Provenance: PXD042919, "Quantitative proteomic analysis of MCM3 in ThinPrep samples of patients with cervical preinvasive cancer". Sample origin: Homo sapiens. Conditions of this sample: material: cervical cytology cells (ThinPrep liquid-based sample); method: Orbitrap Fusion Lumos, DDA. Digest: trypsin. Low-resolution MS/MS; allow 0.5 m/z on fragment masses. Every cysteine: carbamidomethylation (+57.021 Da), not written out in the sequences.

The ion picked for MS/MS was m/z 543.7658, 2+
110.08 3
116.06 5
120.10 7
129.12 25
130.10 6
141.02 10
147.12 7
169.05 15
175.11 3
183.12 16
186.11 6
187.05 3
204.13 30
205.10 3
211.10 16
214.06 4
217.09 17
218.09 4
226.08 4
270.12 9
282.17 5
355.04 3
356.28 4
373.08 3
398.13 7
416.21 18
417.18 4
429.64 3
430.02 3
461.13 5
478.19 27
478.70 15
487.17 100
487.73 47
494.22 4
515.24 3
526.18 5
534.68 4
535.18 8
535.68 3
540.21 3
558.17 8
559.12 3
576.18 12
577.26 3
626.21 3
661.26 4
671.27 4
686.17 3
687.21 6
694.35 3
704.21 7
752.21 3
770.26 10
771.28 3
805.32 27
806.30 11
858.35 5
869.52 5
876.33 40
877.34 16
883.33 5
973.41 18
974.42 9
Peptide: LPATQCPDGK [0.99]
Chemical formula: C45H75N13O16S
Theoretical neutral mass: 1085.5175 Da
Mass error: -0.5 ppm
Matched intensity: 65%
Bonds covered: 8 of 9
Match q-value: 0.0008
Cleavage: one end was not made by the enzyme
Residues whose order the peaks leave open: P7-D8
Ions assigned:
110.08 3 ?
116.06 5 ?
120.10 7 ?
129.12 25 y(1)-H2O
130.10 6 ?
141.02 10 ?
147.12 7 y(1)
169.05 15 ?
175.11 3 ?
183.12 16 a(2)
186.11 6 y(2)-H2O
187.05 3 ?
204.13 30 y(2)
205.10 3 ?
211.10 16 b(2)
214.06 4 ?
217.09 17 ?
218.09 4 ?
226.08 4 ?
270.12 9 ?
282.17 5 b(3)
355.04 3 ?
356.28 4 ?
373.08 3 ?
398.13 7 y(4)-H2O
416.21 18 y(4)
417.18 4 y(4) 13C
429.64 3 ?
430.02 3 ?
461.13 5 ?
478.19 27 y(9)-H2O++
478.70 15 ?
487.17 100 y(9)++
487.73 47 ?
494.22 4 b(5)-NH3
515.24 3 ?
526.18 5 ?
534.68 4 ?
535.18 8 ?
535.68 3 ?
540.21 3 ?
558.17 8 y(5)-H2O
559.12 3 ?
576.18 12 y(5)
577.26 3 y(5) 13C
626.21 3 ?
661.26 4 ?
671.27 4 b(6)
686.17 3 y(6)-H2O
687.21 6 y(6)-NH3
694.35 3 ?
704.21 7 y(6)
752.21 3 ?
770.26 10 ?
771.28 3 ?
805.32 27 y(7)
806.30 11 y(7) 13C
858.35 5 y(8)-H2O
869.52 5 ?
876.33 40 y(8)
877.34 16 y(8) 13C
883.33 5 b(8)
973.41 18 y(9)
974.42 9 y(9) 13C